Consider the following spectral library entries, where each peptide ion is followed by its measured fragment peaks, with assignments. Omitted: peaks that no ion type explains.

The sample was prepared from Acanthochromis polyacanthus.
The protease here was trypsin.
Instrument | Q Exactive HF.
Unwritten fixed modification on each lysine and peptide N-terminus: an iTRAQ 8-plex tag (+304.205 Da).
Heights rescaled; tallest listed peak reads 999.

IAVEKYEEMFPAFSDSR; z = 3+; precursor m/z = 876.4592
136.076 | 124 imm. Y
175.119 | 286 y1
245.126 | 57 y2-17
262.151 | 999 y2
305.210 | 272 whole tag
390.299 | 97 a1
418.294 | 467 b1
489.332 | 232 b2
588.400 | 132 b3
611.276 | 69 y5
717.445 | 111 b4
779.366 | 367 y7
926.434 | 121 y8
1057.466 | 88 y9
1186.519 | 93 y10
1478.635 | 65 y12
Reliability: confident, 99%